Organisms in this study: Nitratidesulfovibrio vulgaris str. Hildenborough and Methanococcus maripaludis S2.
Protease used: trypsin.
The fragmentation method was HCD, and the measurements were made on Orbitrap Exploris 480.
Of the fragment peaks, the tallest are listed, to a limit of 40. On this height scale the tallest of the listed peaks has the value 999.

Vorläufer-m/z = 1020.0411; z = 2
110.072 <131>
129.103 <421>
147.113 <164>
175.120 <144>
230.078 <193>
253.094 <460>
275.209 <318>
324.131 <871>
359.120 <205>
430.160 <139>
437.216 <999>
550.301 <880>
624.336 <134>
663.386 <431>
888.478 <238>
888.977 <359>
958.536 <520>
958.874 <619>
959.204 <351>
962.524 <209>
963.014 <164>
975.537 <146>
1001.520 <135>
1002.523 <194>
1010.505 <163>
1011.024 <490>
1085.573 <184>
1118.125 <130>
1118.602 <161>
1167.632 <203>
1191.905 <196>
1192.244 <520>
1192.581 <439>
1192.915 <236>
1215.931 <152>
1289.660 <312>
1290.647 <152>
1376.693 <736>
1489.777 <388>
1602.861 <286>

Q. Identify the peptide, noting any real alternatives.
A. DHALLISGFGKFEAYDKK, probability 0.99

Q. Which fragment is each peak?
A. y1 (147.113); y2 (275.209); y5 (624.336); y9 (1085.573); y11 (1289.660); y12 (1376.693); y13 (1489.777); y14 (1602.861); y17++ (962.524); b2 (253.094); b3 (324.131); b4 (437.216); b5 (550.301); b6 (663.386); y1-H2O (129.103); p-H2O++ (1011.024); imm H (110.072)

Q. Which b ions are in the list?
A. b2, b3, b4, b5 and b6.

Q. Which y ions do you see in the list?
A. y1, y2, y5, y9, y11, y12, y13, y14 and y17.